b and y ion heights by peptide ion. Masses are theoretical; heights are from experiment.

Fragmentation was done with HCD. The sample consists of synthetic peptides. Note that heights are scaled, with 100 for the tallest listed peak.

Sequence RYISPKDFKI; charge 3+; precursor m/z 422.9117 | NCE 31
132.102  35 [y1],
260.197  15 [y2],
260.648  3 [b4++],
309.174  3 [b5++],
320.172  34 [b2],
325.697  1 [y5++],
373.221  3 [b6++],
374.224  6 [y6++],
407.265  10 [y3],
417.740  1 [y7++],
430.735  68 [b7++],
433.256  66 [b3],
474.282  1 [y8++],
504.269  26 [b8++],
520.288  100 [b4],
522.292  12 [y4],
568.317  25 [b9++],
617.341  11 [b5],
650.387  9 [y5],
745.436  18 [b6],
747.440  9 [y6],
834.472  2 [y7],
860.462  55 [b7],
1007.531  10 [b8]

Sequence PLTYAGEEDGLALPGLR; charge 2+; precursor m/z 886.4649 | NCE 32
175.119  27 [y1],
211.144  71 [b2],
312.192  72 [b3],
442.277  97 [y4],
475.255  15 [b4],
546.292  13 [b5],
555.361  17 [y5],
626.398  23 [y6],
732.356  11 [b7],
796.504  70 [y8],
911.531  29 [y9],
1040.573  38 [y10],
1169.616  23 [y11],
1217.568  13 [b12],
1226.638  100 [y12],
1297.675  73 [y13],
1460.738  39 [y14],
1561.786  36 [y15]

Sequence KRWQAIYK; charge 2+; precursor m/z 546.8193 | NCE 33
147.113  88 [y1],
285.203  14 [b2],
310.176  90 [y2],
335.693  15 [b5++],
392.235  19 [b6++],
423.260  7 [y3],
473.767  4 [b7++],
482.772  5 [y7++],
494.297  7 [y4],
599.341  13 [b4],
670.378  75 [b5],
783.462  100 [b6],
808.435  8 [y6],
946.526  41 [b7],
964.536  15 [y7]

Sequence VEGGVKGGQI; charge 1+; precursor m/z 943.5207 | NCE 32
229.118  13 [b2],
343.161  81 [b4],
442.230  27 [b5],
502.298  100 [y5],
627.346  27 [b7],
684.367  25 [b8],
715.410  33 [y8],
812.426  29 [b9],
844.452  16 [y9]

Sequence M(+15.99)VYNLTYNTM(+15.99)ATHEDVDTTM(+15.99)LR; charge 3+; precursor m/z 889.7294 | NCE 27
175.119  4 [y1],
247.111  54 [b2],
410.174  42 [b3],
524.217  14 [b4],
616.782  3 [y10++],
637.301  34 [b5],
667.306  5 [y11++],
702.825  2 [y12++],
738.349  6 [b6],
752.361  5 [y6],
776.343  4 [y13++],
786.845  3 [b13++],
826.866  10 [y14++],
851.429  7 [y7],
883.888  25 [y15++],
965.419  47 [y16++],
966.456  17 [y8],
1015.927  100 [b17++],
1015.943  100 [y17++],
1072.485  38 [y18++],
1095.499  10 [y9],
1129.507  51 [y19++],
1211.038  85 [y20++],
1232.558  7 [y10],
1260.573  6 [y21++],
1333.605  5 [y11],
1334.576  2 [b11],
1404.642  4 [y12]

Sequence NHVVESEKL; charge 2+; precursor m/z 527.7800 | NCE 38
132.102  3 [y1],
252.109  100 [b2],
260.197  28 [y2],
351.178  57 [b3],
389.239  2 [y3],
450.246  17 [b4],
470.759  2 [y8++],
476.271  7 [y4],
579.289  10 [b5],
605.314  4 [y5],
666.321  5 [b6],
704.383  10 [y6],
795.363  3 [b7],
803.451  7 [y7]

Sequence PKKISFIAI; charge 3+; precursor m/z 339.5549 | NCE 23
132.102  69 [y1],
203.139  9 [y2],
226.155  5 [b2],
234.171  1 [b4++],
351.221  7 [b6++],
354.250  1 [b3],
407.763  77 [b7++],
443.281  100 [b8++],
467.334  2 [b4],
554.366  2 [b5],
701.434  14 [b6],
814.519  6 [b7]

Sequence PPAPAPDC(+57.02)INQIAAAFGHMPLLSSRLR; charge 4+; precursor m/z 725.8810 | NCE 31
175.119  9 [y1],
266.150  2 [b3],
434.240  14 [b5],
519.289  2 [y14+++],
542.968  6 [y15+++],
633.859  13 [y11++],
646.320  8 [b7],
707.393  21 [y12++],
742.911  22 [y13++],
778.430  43 [y14++],
806.350  23 [b8],
813.948  100 [y15++],
870.491  29 [y16++],
919.434  20 [b9],
934.520  13 [y17++],
991.541  12 [y18++],
1033.477  10 [b10],
1161.536  12 [b11]

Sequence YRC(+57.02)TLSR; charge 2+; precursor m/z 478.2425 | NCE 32
175.119  62 [y1],
262.151  12 [y2],
291.129  7 [b4++],
320.172  12 [b2],
375.235  11 [y3],
391.187  5 [b6++],
396.711  18 [y6++],
476.283  23 [y4],
581.250  20 [b4],
636.313  100 [y5],
694.334  38 [b5],
781.366  32 [b6]